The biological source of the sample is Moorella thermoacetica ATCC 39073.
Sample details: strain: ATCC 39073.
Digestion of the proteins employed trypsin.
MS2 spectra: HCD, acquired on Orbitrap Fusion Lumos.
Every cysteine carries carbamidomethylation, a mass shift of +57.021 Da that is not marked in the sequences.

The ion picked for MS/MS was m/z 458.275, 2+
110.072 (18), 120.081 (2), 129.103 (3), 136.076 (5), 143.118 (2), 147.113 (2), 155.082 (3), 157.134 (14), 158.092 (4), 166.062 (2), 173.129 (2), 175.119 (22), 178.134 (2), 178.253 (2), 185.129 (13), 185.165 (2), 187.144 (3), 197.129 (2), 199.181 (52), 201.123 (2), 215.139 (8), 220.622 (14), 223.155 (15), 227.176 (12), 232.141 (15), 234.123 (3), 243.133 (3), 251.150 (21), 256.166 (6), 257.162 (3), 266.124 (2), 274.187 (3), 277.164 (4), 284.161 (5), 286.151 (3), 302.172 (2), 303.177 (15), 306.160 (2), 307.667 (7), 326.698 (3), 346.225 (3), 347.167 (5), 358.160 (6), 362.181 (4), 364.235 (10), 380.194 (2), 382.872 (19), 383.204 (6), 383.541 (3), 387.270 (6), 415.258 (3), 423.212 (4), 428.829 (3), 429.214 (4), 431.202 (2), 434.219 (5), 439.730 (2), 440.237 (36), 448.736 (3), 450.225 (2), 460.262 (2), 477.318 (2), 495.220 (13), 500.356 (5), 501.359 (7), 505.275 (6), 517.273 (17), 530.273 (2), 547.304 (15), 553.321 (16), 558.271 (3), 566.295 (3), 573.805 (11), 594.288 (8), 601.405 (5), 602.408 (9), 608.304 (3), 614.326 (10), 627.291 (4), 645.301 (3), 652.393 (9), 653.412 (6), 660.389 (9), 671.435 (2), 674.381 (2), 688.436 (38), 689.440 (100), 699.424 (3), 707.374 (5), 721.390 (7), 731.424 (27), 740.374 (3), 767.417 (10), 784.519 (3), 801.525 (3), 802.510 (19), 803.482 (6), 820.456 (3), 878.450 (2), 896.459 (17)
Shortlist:
#1 LAALLQMR [likely, 80%]
#2 AIALPFQR [unlikely, 5%]
What each peak is, taking the likeliest candidate: y1 (175.12); y2 (306.16); y3 (434.22); y4 (547.30); y5 (660.39); y6 (731.42); b2 (185.13); b3 (256.17); y1-NH3 (158.09); y4-NH3 (530.27); a2 (157.13)
Another precursor seems to contribute: LLHLEDVLHQR/3 at m/z 458.26, with b2 (227.18); y2 (303.18); b3 (364.24); y3 (440.24); b4 (477.32); y4 (553.32); y5 (652.39); b6 (721.39); y6 (767.42); b7 (820.46); y7 (896.46)